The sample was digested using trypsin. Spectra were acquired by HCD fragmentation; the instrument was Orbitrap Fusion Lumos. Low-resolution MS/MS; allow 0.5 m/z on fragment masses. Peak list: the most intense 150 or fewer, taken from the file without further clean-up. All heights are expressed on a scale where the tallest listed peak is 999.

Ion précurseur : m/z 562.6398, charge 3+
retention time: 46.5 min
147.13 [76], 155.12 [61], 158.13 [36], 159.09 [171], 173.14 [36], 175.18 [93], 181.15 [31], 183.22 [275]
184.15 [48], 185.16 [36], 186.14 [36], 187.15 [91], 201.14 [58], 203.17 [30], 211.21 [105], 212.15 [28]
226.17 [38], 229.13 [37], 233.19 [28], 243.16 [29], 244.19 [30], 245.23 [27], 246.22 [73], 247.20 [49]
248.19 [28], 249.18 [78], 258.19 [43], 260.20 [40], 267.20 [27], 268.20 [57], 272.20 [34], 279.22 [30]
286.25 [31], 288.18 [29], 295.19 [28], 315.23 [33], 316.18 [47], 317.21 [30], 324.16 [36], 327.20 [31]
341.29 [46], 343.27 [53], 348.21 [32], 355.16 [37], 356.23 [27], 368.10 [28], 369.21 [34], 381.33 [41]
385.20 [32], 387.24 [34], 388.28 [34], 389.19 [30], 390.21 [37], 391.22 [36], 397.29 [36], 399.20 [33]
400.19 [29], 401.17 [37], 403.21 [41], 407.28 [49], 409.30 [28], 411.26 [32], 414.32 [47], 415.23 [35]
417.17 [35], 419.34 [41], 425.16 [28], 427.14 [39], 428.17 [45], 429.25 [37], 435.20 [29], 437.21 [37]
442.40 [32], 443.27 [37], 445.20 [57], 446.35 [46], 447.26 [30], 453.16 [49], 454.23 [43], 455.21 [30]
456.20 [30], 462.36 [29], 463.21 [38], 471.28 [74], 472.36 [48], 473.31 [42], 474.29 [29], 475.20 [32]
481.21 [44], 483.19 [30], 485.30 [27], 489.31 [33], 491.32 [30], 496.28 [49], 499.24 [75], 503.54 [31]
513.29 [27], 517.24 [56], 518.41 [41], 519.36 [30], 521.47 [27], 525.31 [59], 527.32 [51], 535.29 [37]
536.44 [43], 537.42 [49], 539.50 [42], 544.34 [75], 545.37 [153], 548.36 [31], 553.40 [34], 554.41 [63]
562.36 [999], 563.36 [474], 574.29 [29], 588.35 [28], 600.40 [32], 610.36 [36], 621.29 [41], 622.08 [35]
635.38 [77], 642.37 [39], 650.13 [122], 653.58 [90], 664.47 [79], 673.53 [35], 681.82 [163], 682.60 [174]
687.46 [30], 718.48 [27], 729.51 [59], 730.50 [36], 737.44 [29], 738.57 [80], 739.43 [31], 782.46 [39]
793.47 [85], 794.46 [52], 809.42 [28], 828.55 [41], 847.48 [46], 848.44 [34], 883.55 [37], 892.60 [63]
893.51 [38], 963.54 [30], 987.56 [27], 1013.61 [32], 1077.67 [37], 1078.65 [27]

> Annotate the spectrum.
y1 +K 147.13
y2 +L 260.20
y3 +M(ox) 407.28
y5 +KE 664.47
y6 +E 793.47
y7 +V 892.60
y8 +A 963.54
y9 +N 1077.67
y9^2 539.50
y11^2 +PM 653.58
y12^2 +G 681.82
y13^2 +I 738.57
b2 +LP 211.21
b4 +IG 381.33
a2 183.22
y9+i 1078.65

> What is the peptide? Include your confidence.
LPIGPMNAVEKEM(ox)LK
Estimated confidence: high